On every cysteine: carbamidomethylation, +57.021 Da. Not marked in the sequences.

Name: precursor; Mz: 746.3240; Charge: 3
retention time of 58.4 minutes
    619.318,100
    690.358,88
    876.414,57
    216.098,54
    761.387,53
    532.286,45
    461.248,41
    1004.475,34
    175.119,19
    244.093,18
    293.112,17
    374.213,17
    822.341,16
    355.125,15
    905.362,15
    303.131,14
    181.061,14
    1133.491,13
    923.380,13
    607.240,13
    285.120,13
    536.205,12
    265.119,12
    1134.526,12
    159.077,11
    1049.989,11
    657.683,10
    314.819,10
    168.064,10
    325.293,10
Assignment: SQSYDTGTTYEQDAASASQAR (99%)
PTMs: none; Theoretical neutral mass: 2235.9516 Da; Mass error: -0.6 ppm; Cleavages seen: 11 of 20; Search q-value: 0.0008; From protein: Uncharacterized protein (RvY_10592-1, A0A1D1VD95); Protein positions: 317-337; Precursor neutral mass: 2235.950 Da; Stretches of unproven order: S1-Q2, Y4-E11, Q19-A20
Peaks accounted for:
    619.318,100 [y(6)]
    690.358,88 [y(7)]
    876.414,57 [y(9)]
    216.098,54 [b(2)]
    761.387,53 [y(8)]
    532.286,45 [y(5)]
    461.248,41 [y(4)]
    1004.475,34 [y(10)]
    175.119,19 [y(1)]
    244.093,18 [int(QD)]
    293.112,17 [int(YE)]
    374.213,17 [y(3)]
    822.341,16 [b(8)-H2O]
    355.125,15 [unknown]
    905.362,15 [unknown]
    303.131,14 [b(3)]
    181.061,14 [unknown]
    1133.491,13 [unknown]
    923.380,13 [b(9)-H2O]
    607.240,13 [unknown]
    285.120,13 [b(3)-H2O]
    536.205,12 [unknown]
    265.119,12 [int(TY)]
    1134.526,12 [unknown]
    159.077,11 [int(TG)]
    1049.989,11 [unknown]
    657.683,10 [unknown]
    314.819,10 [unknown]
    168.064,10 [unknown]
    325.293,10 [unknown]

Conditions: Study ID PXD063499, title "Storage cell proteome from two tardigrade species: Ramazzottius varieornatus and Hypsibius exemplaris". The study's record names Ramazzottius varieornatus and Hypsibius exemplaris. For digestion, trypsin was used. The instrument in this experiment was Orbitrap Exploris 480; ions were fragmented by HCD.